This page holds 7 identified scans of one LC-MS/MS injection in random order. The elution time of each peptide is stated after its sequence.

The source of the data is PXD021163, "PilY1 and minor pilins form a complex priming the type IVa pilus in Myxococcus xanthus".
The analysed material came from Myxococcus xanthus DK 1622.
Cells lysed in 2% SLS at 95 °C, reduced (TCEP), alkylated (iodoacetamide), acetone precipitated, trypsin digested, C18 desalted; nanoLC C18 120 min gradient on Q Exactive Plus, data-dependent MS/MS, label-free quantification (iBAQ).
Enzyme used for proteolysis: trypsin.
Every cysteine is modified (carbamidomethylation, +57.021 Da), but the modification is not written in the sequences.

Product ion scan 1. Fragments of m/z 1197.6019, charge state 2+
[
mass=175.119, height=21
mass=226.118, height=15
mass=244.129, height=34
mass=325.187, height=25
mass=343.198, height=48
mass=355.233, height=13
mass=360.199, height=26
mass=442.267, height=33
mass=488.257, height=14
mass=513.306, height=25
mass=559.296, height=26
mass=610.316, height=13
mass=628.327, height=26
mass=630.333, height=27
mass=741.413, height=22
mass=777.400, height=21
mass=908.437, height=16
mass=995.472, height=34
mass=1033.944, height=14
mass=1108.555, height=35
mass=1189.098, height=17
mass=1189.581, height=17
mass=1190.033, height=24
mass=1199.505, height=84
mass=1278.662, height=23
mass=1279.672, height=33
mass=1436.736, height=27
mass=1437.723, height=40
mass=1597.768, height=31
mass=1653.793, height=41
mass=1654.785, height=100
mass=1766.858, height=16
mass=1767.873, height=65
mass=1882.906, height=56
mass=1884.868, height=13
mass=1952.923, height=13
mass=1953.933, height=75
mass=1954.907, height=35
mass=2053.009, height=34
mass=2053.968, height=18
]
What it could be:
- DKVVADLGCGTGILSMFAAQGGAR (confidence 99%)
Interpreted peaks:
175.119  y1
226.118  b2-H2O
244.129  b2
325.187  b3-H2O
343.198  b3
360.199  y4
442.267  b4
488.257  y5
513.306  b5
559.296  y6
610.316  b6-H2O
628.327  b6
630.333  y7
741.413  b7
777.400  y8
908.437  y9
995.472  y10
1108.555  y11
1189.098  precursor-NH3++
1278.662  y13
1279.672  y13 isotope
1436.736  y15
1653.793  y17
1766.858  y18
1952.923  y20
Retention time: 94.5 min

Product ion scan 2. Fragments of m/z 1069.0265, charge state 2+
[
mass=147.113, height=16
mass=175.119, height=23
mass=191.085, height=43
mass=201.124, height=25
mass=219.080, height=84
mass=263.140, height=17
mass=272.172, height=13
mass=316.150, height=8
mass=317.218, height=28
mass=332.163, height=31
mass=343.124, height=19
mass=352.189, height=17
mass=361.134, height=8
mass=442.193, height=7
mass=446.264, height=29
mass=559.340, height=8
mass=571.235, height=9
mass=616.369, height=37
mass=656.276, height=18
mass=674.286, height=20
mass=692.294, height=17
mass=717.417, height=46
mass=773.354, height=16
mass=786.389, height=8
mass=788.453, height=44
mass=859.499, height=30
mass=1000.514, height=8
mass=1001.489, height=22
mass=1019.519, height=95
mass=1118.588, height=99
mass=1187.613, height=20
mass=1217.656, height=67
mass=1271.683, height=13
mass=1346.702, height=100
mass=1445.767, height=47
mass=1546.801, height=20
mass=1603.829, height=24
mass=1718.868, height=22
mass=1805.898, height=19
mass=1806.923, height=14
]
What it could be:
- SMLSDGTVEVVCAATGLEGLK (confidence 99%)
Interpreted peaks:
147.113  y1
191.085  a2
201.124  LS internal
219.080  b2
316.150  LSD internal
317.218  y3
332.163  b3
361.134  SDGT internal
446.264  y4
559.340  y5
616.369  y6
674.286  b7-H2O
692.294  b7
717.417  y7
773.354  b8-H2O
788.453  y8
1019.519  y10
1118.588  y11
1217.656  y12
1346.702  y13
1445.767  y14
1546.801  y15
1603.829  y16
1718.868  y17
1805.898  y18
Retention time: 95.1 min

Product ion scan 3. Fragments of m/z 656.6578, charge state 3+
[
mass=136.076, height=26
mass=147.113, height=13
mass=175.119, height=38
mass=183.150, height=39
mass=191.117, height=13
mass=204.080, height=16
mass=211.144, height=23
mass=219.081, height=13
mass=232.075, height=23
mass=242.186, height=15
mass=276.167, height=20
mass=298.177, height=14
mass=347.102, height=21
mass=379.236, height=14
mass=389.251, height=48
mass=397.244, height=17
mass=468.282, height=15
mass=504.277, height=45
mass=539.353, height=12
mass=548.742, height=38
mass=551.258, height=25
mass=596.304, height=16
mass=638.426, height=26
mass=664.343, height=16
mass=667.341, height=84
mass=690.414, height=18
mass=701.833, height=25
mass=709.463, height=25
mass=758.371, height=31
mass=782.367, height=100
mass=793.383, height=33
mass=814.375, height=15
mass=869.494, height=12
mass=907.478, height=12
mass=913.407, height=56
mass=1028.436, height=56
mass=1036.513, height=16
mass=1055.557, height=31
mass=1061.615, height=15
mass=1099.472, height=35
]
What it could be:
- KLPLSVACADMDYDITR (confidence 99%)
Interpreted peaks:
136.076  imm Y
175.119  y1
183.150  LP-CO internal
204.080  AC-CO internal
211.144  LP internal
232.075  AC internal
242.186  b2
276.167  y2
298.177  PLS internal
347.102  CAD internal
389.251  y3
397.244  PLSV internal
468.282  PLSVA internal
504.277  y4
539.353  b5
638.426  b6
667.341  y5
709.463  b7
782.367  y6
869.494  b8
913.407  y7
1028.436  y8
1055.557  b10
1099.472  y9
Likely interfering peptide: HGVQELEIELQSQLSKK (3+), giving y1 147.113, b5 551.258, b6 664.343, y6 690.414, b7 793.383
Retention time: 66.2 min

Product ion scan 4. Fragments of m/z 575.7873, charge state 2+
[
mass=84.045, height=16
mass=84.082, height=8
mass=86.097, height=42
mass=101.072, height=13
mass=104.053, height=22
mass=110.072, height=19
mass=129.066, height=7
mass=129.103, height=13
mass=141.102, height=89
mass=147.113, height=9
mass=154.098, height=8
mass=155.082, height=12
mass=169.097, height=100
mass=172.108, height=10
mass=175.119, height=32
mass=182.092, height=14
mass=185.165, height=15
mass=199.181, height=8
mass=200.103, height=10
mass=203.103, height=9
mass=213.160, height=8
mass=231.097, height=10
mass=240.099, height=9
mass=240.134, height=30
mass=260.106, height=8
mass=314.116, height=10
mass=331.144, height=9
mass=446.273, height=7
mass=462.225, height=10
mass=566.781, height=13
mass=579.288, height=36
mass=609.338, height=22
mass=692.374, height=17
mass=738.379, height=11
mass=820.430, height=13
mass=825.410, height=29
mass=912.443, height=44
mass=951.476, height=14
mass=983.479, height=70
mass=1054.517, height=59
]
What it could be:
- QAMQLGYSPR (confidence 99%)
Interpreted peaks:
84.045  imm Q-NH3
86.097  imm L/I
101.072  a1
104.053  imm M
172.108  a2
175.119  y1
182.092  b2-H2O
200.103  b2
314.116  b3-NH3
331.144  b3
566.781  precursor-H2O++
579.288  y5
692.374  y6
820.430  y7
951.476  y8
Retention time: 34.3 min

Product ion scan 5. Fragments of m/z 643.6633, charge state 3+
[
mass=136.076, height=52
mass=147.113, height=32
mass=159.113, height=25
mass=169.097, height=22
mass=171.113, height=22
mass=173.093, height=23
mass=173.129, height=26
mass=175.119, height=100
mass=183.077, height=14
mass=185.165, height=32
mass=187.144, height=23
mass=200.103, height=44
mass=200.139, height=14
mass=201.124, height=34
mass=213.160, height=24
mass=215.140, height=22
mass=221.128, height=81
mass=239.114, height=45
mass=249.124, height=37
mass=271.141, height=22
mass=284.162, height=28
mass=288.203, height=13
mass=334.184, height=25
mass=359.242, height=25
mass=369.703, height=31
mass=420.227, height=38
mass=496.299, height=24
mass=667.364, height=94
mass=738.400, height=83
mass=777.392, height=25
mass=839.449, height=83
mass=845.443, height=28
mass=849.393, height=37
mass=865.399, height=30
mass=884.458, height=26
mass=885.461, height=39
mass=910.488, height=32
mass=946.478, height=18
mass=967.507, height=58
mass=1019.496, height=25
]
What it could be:
- TFTHTFNLGATAGNHAIR (confidence 99%)
Interpreted peaks:
171.113  LG internal
173.093  AT internal
175.119  y1
221.128  a2
239.114  TH internal
249.124  b2
288.203  y2
334.184  y6++
359.242  y3
369.703  y7++
420.227  y8++
496.299  y4
667.364  y6
738.400  y7
839.449  y8
849.393  b7
910.488  y9
967.507  y10
1019.496  b9
Retention time: 44.1 min

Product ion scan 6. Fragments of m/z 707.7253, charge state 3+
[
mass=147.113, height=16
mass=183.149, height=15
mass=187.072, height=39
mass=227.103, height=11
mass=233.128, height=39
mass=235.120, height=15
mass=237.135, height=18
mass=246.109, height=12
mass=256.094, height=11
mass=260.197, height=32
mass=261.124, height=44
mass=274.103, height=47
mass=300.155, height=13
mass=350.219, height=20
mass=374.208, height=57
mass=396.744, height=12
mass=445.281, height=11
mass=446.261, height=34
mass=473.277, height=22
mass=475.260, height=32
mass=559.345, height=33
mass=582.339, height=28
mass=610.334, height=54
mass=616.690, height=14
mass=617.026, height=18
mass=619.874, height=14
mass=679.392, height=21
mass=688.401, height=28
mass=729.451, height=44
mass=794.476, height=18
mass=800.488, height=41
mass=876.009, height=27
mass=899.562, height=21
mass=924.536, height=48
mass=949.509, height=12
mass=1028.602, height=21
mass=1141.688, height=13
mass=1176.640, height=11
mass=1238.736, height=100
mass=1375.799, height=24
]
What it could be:
- SGEPYLVHPLEVAGILGELK (confidence 99%)
Interpreted peaks:
147.113  y1
187.072  GE internal
227.103  EP internal
233.128  PY-CO internal
235.120  HP internal
237.135  VH internal
246.109  a3
256.094  b3-H2O
260.197  y2
261.124  PY internal
274.103  b3
300.155  EVA internal
350.219  LVH internal
374.208  PYL internal
446.261  y4
473.277  PYLV internal
559.345  y5
610.334  PYLVH internal
616.690  y17+++
617.026  y17+++ isotope
619.874  y12++
679.392  y13-H2O++
688.401  y13++
729.451  y7
794.476  y15++
800.488  y8
876.009  y16++
899.562  y9
924.536  y17++
1028.602  y10
1141.688  y11
1238.736  y12
1375.799  y13
Retention time: 102.6 min

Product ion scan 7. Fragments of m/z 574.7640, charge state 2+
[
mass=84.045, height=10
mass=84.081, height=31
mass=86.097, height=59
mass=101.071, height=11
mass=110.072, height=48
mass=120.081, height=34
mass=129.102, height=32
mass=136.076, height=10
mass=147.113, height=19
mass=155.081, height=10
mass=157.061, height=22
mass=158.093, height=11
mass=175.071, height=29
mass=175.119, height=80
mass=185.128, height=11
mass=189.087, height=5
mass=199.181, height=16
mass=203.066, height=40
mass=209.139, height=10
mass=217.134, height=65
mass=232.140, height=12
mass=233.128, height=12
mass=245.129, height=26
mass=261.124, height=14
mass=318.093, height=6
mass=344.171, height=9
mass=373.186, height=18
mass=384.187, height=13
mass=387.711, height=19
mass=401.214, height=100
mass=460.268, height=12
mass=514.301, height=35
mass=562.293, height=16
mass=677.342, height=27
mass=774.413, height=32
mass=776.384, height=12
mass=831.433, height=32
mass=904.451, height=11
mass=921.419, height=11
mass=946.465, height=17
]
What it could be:
- SDDGPYLPER (confidence 99%)
Interpreted peaks:
84.045  imm E-H2O
86.097  imm L/I
136.076  imm Y
155.081  GP internal
158.093  y1-NH3
175.071  a2
175.119  y1
203.066  b2
233.128  PY-CO internal
261.124  PY internal
318.093  b3
384.187  y3-NH3
387.711  y6++
401.214  y3
514.301  y4
774.413  y6
831.433  y7
946.465  y8
Retention time: 30.8 min